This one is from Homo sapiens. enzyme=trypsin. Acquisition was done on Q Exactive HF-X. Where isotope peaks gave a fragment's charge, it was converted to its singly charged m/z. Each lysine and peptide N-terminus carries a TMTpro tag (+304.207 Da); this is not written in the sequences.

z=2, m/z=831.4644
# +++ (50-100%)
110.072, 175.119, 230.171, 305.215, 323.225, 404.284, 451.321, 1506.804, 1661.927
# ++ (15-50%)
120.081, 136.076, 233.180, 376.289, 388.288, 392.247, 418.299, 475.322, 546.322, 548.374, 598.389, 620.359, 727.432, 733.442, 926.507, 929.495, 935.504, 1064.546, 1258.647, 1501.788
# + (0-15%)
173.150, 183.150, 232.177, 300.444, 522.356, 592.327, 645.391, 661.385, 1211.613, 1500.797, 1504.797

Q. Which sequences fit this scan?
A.
- VSEISDEFK (confidence 99%)

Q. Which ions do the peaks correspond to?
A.
120.08  Imm-F
305.22  whole tag
376.29  a1
404.28  b1
451.32  y1
598.39  y2
620.36  b3
727.43  y3
733.44  b4
929.50  y5
935.50  b6
1064.55  b7
1211.61  b8
1258.65  y8
1661.93  precursor

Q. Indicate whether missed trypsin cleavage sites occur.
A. Zero missed sites.

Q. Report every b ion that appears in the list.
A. b1, b3, b4, b6, b7 and b8.

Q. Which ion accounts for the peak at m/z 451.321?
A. The m/z 451.321 peak is y1, meaning the last residue (K), charge 1+.